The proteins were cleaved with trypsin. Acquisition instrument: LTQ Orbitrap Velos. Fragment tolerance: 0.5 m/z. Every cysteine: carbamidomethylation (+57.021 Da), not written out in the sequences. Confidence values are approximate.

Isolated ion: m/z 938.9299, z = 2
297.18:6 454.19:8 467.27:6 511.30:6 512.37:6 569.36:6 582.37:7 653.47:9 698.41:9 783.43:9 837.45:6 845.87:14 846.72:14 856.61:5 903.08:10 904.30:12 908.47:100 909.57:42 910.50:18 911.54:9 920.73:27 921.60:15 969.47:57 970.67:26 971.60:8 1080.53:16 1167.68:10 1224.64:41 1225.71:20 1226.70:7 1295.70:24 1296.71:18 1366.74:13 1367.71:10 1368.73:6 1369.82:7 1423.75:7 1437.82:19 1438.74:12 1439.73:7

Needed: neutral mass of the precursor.
The value is 1875.845 Da, the product of (m/z − 1.00728) and 2.

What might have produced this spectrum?
- WPGVAAAGSGDPLEDFCK (confidence 99%)

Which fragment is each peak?
y3 at 454.19, b5 at 511.30, y4 at 569.36, b6 at 582.37, b7 at 653.47, y5 at 698.41, y17++ at 845.87, y7 at 908.47, y7 isotope at 909.57, b11 at 969.47, y9 at 1080.53, y10 at 1167.68, y11 at 1224.64, y11 isotope at 1225.71, y12 at 1295.70, y12 isotope at 1296.71, y13 at 1366.74, y13 isotope at 1367.71, b15 at 1423.75, y14 at 1437.82, y14 isotope at 1438.74

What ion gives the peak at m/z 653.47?
The peak at m/z 653.47 is the ion b7, which here means the first 7 residues (WPGVAAA), charge 1+.

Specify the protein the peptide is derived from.
Glyceraldehyde-3-phosphate dehydrogenase (POPTR_005G254100, B9H5U1, Populus trichocarpa), residues 422 to 439 (other genes whose proteins hold it: 5).

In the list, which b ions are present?
b5, b6, b7, b11 and b15.

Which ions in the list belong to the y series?
y3, y4, y5, y7, y9, y10, y11, y12, y13, y14 and y17.